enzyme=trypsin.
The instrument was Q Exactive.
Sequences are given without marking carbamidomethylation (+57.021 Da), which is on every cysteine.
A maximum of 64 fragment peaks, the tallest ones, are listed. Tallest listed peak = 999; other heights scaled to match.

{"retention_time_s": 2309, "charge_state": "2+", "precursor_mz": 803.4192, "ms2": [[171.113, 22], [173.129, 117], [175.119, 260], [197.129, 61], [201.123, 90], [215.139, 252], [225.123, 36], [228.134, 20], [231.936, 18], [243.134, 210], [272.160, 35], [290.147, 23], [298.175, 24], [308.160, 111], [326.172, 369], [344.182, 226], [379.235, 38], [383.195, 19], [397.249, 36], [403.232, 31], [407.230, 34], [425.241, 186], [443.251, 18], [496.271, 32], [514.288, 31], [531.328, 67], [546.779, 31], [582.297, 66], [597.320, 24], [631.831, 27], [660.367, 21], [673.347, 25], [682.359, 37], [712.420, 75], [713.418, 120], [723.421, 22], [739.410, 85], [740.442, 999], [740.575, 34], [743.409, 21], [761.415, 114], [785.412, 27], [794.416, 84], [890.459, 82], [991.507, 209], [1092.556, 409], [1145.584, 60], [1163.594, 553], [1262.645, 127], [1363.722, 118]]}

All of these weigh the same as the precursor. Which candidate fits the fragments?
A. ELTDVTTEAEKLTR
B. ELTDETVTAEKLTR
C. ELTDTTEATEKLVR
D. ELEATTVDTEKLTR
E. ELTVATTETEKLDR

Select E (ELTVATTETEKLDR).

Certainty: very high, 99%
Peak labels: y1 = 175.119; y2 = 290.147; y3 = 403.232; y4 = 531.328; y5 = 660.367; y6 = 761.415; y7 = 890.459; y8 = 991.507; y9 = 1092.556; y9++ = 546.779; y10 = 1163.594; y10++ = 582.297; y11++ = 631.831; y12 = 1363.722; y12++ = 682.359; b2 = 243.134; b3 = 344.182; b4 = 443.251; b5 = 514.288; y6-H2O = 743.409; y10-H2O = 1145.584; y12-H2O++ = 673.347; b2-H2O = 225.123; b3-H2O = 326.172; b4-H2O = 425.241; b5-H2O = 496.271; b6-H2O = 597.320; a2 = 215.139; p-H2O++ = 794.416; internal-VA = 171.113; internal-TV-CO = 173.129; internal-TV = 201.123; internal-TVA = 272.160